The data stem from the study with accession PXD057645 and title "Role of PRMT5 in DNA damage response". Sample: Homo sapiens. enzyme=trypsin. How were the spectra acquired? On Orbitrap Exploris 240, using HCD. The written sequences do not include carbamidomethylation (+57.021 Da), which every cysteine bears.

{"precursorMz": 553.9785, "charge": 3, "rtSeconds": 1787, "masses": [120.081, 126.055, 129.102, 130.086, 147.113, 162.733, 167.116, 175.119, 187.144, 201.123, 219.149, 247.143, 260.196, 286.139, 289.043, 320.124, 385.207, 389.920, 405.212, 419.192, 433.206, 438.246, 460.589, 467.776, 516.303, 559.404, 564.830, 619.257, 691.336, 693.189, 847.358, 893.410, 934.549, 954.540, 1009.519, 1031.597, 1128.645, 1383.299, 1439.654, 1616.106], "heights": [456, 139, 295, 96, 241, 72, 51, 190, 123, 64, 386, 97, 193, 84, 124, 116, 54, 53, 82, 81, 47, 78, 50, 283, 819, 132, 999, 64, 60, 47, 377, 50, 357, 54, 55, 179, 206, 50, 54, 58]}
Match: VFDGIPPPYDKKKR
Match confidence: 99%
Other candidates: none in contention
Chemical formula: C78H122N20O20 | Precursor error: -0.5 ppm | Backbone bonds with an ion: 7 of 13 | Observed mass: 1658.914 Da | Residues the ladder does not order: V1-F2, D3-G4, P8-D10
Explained peaks:
120.081 → imm. F
175.119 → y1
219.149 → a2
247.143 → b2
286.139 → internal DGI
320.124 → internal FDG
419.192 → b4
433.206 → internal FDGI
467.776 → y7^2
516.303 → y8^2
559.404 → y4
564.830 → y9^2
934.549 → y7
1031.597 → y8
1128.645 → y9